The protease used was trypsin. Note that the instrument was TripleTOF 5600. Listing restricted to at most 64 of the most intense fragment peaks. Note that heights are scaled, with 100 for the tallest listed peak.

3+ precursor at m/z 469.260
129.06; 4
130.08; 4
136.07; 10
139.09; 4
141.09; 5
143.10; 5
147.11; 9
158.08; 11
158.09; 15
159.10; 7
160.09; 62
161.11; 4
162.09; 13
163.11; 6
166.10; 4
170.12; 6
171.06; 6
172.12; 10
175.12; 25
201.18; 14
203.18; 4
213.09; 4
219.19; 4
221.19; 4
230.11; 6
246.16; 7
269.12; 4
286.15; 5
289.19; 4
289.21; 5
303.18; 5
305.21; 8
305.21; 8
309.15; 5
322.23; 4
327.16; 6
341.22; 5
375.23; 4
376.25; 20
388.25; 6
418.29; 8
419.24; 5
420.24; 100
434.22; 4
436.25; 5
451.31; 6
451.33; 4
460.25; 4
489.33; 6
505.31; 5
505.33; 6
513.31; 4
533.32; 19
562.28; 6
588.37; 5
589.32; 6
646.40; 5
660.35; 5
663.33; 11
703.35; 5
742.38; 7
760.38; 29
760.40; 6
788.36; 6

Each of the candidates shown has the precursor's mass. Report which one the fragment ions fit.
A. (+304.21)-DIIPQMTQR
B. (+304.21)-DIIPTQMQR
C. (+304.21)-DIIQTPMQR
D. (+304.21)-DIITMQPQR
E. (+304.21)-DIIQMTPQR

Answer: B ((+304.21)-DIIPTQMQR). The b and y ions that match come to 7 for A, 9 for B, 7 for C, 6 for D and 6 for E.

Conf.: confident, 99%
Assigned peaks:
y1 +R 175.12
y2 +Q 303.18
y3 +M 434.22
y4 +Q 562.28
y5 +T 663.33
y6 +P 760.38
b1 +(+304.21)-D 420.24
b2 +I 533.32
b3 +I 646.40
y1-NH3 158.09
y2-NH3 286.15
a2 505.33
PTQ-H2O internal 309.15
PTQ internal 327.16